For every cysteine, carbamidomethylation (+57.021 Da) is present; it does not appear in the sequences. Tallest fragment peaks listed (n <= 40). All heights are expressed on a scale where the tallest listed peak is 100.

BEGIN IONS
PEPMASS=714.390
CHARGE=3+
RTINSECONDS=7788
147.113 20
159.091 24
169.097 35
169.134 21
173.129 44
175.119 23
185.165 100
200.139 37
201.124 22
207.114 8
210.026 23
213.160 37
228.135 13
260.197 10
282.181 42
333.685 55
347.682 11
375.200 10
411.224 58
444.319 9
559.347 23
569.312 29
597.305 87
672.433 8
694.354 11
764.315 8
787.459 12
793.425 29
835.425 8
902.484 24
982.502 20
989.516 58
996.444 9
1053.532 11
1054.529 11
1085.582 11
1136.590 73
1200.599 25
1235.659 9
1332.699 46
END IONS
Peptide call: VIPAIEWPVFSDDIDAILK [99%]
Molecular formula: C102H157N21O29
Monoisotopic mass: 2140.1456 Da
Intensity explained: 62%
Bonds covered: 12 of 18
Peak labels: y1 at 147.11, imm(W) at 159.09, PA internal at 169.10, a2 at 185.17, b2 at 213.16, y2 at 260.20, IPA internal at 282.18, PAIE internal at 411.22, y4 at 444.32, y5 at 559.35, PAIEW internal at 597.31, y6 at 672.43, PAIEWP internal at 694.35, y7 at 787.46, y8 at 902.48, y9 at 989.52, y10 at 1136.59, y11 at 1235.66, y12 at 1332.70

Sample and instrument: The proteins were cleaved with trypsin. The experiment used Q Exactive as its mass spectrometer.